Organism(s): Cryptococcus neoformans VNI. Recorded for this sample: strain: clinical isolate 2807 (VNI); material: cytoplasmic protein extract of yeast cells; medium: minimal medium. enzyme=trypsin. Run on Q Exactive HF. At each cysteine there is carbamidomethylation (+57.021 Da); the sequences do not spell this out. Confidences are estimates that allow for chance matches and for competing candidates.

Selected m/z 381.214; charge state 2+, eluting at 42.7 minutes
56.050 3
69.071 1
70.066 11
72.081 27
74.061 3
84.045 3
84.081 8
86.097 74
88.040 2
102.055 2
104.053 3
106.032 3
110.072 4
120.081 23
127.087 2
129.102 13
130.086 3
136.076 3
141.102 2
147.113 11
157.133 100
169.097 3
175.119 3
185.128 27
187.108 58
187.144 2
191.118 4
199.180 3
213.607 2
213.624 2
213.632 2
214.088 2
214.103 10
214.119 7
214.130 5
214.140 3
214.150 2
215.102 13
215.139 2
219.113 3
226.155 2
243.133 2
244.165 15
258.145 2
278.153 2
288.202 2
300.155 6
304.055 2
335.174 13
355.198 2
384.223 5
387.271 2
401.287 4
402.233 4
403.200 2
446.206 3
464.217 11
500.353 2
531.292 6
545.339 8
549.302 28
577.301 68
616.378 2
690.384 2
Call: AILEGMK
Conf.: confident, 99%
Mods: none
Chemical formula: C33H60N8O10S
Calculated mass: 760.4153 Da
Share of listed intensity explained: 54%
Backbone bonds with an ion: 6 of 6
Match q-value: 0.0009
Protein match: NAD dependent epimerase/dehydratase (CNAG_02673, J9VN50)
Protein positions: 96-102
Measured neutral mass: 760.413 Da
Order taken from the database: none
Ion assignments: 84.045: imm. E-H2O, 84.081: imm. K-NH3, 86.097: imm. L/I, 102.055: imm. E, 104.053: imm. M, 129.102: y1-H2O+, 130.086: y1-NH3+, 147.113: y1+, 157.133: a2+, 185.128: b2+, 215.139: int. LE-CO, 243.133: int. LE, 278.153: y2+, 300.155: int. LEG, 335.174: y3+, 446.206: y4-H2O+, 464.217: y4+, 577.301: y5+, 690.384: y6+